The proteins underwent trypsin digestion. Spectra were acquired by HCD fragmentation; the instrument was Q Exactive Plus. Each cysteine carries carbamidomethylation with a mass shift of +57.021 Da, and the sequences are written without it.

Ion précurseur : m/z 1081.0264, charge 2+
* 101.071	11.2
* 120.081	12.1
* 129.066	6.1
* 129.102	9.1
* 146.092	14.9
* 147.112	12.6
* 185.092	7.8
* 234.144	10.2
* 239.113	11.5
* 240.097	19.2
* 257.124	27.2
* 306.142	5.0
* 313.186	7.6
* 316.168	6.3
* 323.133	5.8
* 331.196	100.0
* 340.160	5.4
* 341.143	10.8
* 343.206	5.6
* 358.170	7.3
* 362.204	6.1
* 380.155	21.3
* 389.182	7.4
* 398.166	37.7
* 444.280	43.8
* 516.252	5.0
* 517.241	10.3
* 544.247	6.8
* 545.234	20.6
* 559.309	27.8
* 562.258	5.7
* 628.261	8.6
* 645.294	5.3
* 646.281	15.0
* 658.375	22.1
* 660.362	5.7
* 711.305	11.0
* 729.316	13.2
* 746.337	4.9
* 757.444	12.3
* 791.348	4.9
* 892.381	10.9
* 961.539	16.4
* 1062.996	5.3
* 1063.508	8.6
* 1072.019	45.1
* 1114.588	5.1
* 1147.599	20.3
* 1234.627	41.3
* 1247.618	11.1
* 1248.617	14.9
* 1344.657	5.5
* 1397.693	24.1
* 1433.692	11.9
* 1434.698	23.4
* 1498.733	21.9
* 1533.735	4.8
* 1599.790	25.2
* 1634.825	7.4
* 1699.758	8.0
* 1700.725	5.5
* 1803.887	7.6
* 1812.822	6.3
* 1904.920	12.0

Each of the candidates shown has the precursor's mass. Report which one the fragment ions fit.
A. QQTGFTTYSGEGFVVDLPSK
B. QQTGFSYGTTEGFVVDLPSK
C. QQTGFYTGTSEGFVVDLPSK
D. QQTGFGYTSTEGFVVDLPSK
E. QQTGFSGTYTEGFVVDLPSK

Result: A, QQTGFTTYSGEGFVVDLPSK. Matched b and y ions per candidate: 18 for A, 14 for B, 14 for C, 14 for D and 14 for E.

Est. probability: 0.99
Fragment matches:
| m/z | ion |
|---|---|
| 101.07 | a1+ |
| 120.08 | imm F |
| 129.10 | y1-H2O+ |
| 147.11 | y1+ |
| 185.09 | internal-PS |
| 234.14 | y2+ |
| 239.11 | b2-H2O+ |
| 240.10 | b2-NH3+ |
| 257.12 | b2+ |
| 306.14 | internal-TGF |
| 313.19 | y3-H2O+ |
| 331.20 | y3+ |
| 340.16 | b3-H2O+ |
| 341.14 | b3-NH3+ |
| 358.17 | b3+ |
| 398.17 | b4-NH3+ |
| 444.28 | y4+ |
| 544.25 | b5-H2O+ |
| 545.23 | b5-NH3+ |
| 559.31 | y5+ |
| 562.26 | b5+ |
| 645.29 | b6-H2O+ |
| 646.28 | b6-NH3+ |
| 658.38 | y6+ |
| 746.34 | b7-H2O+ |
| 757.44 | y7+ |
| 961.54 | y9+ |
| 1072.02 | p-H2O++ |
| 1147.60 | y11+ |
| 1234.63 | y12+ |
| 1397.69 | y13+ |
| 1498.73 | y14+ |
| 1599.79 | y15+ |
| 1699.76 | b16-H2O+ |
| 1700.73 | b16-NH3+ |
| 1803.89 | y17+ |
| 1812.82 | b17-H2O+ |
| 1904.92 | y18+ |